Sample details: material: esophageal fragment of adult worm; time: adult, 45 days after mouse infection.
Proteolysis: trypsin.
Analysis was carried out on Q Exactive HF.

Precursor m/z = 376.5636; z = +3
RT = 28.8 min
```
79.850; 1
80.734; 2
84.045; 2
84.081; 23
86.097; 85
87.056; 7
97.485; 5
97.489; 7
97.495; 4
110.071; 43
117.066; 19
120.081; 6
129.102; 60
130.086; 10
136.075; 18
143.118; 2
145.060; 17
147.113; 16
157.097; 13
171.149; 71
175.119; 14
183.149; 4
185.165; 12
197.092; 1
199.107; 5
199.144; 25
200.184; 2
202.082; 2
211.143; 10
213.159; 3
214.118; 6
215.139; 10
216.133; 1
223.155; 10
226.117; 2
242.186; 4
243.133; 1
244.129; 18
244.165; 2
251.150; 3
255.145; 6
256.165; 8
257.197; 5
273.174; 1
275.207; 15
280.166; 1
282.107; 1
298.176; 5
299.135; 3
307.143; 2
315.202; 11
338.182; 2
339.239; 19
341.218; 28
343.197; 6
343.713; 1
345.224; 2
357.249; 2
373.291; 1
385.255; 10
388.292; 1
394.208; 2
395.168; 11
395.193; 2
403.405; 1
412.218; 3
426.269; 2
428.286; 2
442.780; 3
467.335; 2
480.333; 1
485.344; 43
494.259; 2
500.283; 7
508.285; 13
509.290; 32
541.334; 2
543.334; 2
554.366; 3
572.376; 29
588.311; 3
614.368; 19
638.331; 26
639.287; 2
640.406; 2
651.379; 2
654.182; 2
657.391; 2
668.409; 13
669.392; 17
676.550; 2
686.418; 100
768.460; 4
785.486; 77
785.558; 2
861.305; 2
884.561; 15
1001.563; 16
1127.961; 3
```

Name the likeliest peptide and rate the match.
SGVVVNSPLKK
P(correct): 0.99

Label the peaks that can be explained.
immonium K-17 84.081, immonium L/I 86.097, immonium N 87.056, a2 117.066, y1-18 129.102, y1-17 130.086, b2 145.060, y1 147.113, int(GV) 157.097, int(VV-28) 171.149, int(PL-28) 183.149, int(VV) 199.144, int(NS) 202.082, int(PL) 211.143, int(VN) 214.118, a3 216.133, b3-18 226.117, int(LK) 242.186, b3 244.129, int(GVV) 256.165, y2-18 257.197, y2 275.207, int(SPL-18) 280.166, int(SPL) 298.176, int(NSP) 299.135, a4 315.202, int(PLK) 339.239, b4 343.197, y6^2 343.713, y3 388.292, int(NSPL) 412.218, int(SPLK) 426.269, y8^2 442.780, y4-18 467.335, y4 485.344, y5-18 554.366, y5 572.376, y6-18 668.409, y6-17 669.392, y6 686.418, y7-17 768.460, y7 785.486, y8 884.561

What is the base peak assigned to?
Assignment for m/z 686.418: y6, i.e. the last 6 residues (NSPLKK), charge 1+.

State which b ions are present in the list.
b2, b3 and b4.

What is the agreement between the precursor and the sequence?
Theoretical m/z 376.5643; mass error -1.8 ppm.